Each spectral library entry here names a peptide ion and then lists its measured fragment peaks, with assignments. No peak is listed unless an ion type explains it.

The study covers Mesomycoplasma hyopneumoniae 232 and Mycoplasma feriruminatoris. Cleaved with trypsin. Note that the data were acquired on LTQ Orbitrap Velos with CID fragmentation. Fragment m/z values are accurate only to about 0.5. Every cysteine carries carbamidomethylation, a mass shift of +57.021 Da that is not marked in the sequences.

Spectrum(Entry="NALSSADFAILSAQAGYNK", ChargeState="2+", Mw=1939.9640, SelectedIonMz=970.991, peaks={
    424.26: (55, "y3"),
    481.26: (145, "y4"),
    552.27: (241, "y5"),
    553.33: (46, "y5 13C"),
    659.40: (54, "b7"),
    662.44: (39, "y6-H2O"),
    663.43: (117, "y6-NH3"),
    680.38: (188, "y6"),
    681.47: (49, "y6 13C"),
    751.41: (394, "y7"),
    752.43: (108, "y7 13C"),
    788.46: (53, "b8-H2O"),
    806.43: (70, "b8"),
    821.47: (44, "y8-NH3"),
    838.44: (999, "y8"),
    839.46: (402, "y8 13C"),
    859.44: (104, "b9-H2O"),
    860.45: (117, "b9-NH3"),
    877.42: (148, "b9"),
    933.52: (77, "y9-H2O"),
    934.52: (108, "y9-NH3"),
    935.58: (44, "y9-NH3 13C"),
    990.43: (163, "b10"),
    991.51: (78, "b10 13C"),
    1064.62: (433, "y10"),
    1065.62: (242, "y10 13C"),
    1085.53: (85, "b11-H2O"),
    1103.62: (279, "b11"),
    1104.67: (135, "b11 13C"),
    1135.66: (309, "y11"),
    1136.71: (175, "y11 13C"),
    1172.73: (50, "b12-H2O"),
    1190.65: (103, "b12"),
    1191.60: (75, "b12 13C"),
    1243.67: (64, "b13-H2O"),
    1282.67: (106, "y12"),
    1283.74: (97, "y12 13C"),
    1389.79: (44, "b14"),
    1397.79: (126, "y13"),
    1398.74: (84, "y13 13C"),
    1460.87: (79, "b15"),
    1461.92: (77, "b15 13C"),
    1468.85: (61, "y14"),
    1555.89: (68, "y15"),
    1556.88: (39, "y15 13C"),
    1642.92: (125, "y16"),
    1643.90: (106, "y16 13C"),
    1680.91: (59, "b17"),
    1681.91: (49, "b17 13C")
})
Certainty: secure

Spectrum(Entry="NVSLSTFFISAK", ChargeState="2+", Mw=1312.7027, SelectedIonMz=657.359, peaks={
    186.18: (37, "a2"),
    214.03: (97, "b2"),
    283.12: (95, "b3-H2O"),
    301.16: (45, "b3"),
    305.23: (72, "y3"),
    396.27: (92, "b4-H2O"),
    418.25: (47, "y4"),
    565.36: (135, "y5"),
    566.44: (40, "y5 13C"),
    591.49: (118, "y11-H2O++"),
    600.52: (37, "y11++"),
    712.56: (145, "y6"),
    713.46: (38, "y6 13C"),
    813.49: (233, "y7"),
    896.51: (104, "b8"),
    900.52: (459, "y8"),
    901.65: (76, "y8 13C"),
    996.66: (40, "y9-NH3"),
    1009.60: (73, "b9"),
    1013.69: (157, "y9"),
    1082.70: (49, "y10-H2O"),
    1100.63: (999, "y10"),
    1101.67: (188, "y10 13C")
})
Certainty: secure

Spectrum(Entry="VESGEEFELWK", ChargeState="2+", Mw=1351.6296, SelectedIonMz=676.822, peaks={
    201.10: (61, "a2"),
    229.07: (154, "b2"),
    316.17: (62, "b3"),
    333.24: (104, "y2"),
    446.30: (100, "y3"),
    447.38: (25, "y3 13C"),
    502.30: (36, "b5"),
    553.77: (125, "y9-H2O++"),
    562.97: (86, "y9++"),
    575.34: (148, "y4"),
    576.35: (53, "y4 13C"),
    613.34: (27, "b6-H2O"),
    627.54: (47, "y10++"),
    631.35: (48, "b6"),
    722.41: (206, "y5"),
    723.44: (73, "y5 13C"),
    760.29: (30, "b7-H2O"),
    778.37: (30, "b7"),
    833.54: (19, "y6-H2O"),
    851.53: (274, "y6"),
    852.55: (107, "y6 13C"),
    889.56: (31, "b8-H2O"),
    907.52: (47, "b8"),
    980.53: (78, "y7"),
    981.50: (30, "y7 13C"),
    1002.59: (31, "b9-H2O"),
    1037.57: (178, "y8"),
    1038.55: (75, "y8 13C"),
    1106.59: (42, "y9-H2O"),
    1124.61: (999, "y9"),
    1125.61: (469, "y9 13C"),
    1188.55: (30, "b10-H2O"),
    1206.72: (62, "b10"),
    1207.60: (50, "b10 13C"),
    1235.70: (26, "y10-H2O"),
    1253.70: (27, "y10"),
    1254.77: (20, "y10 13C")
})
Certainty: secure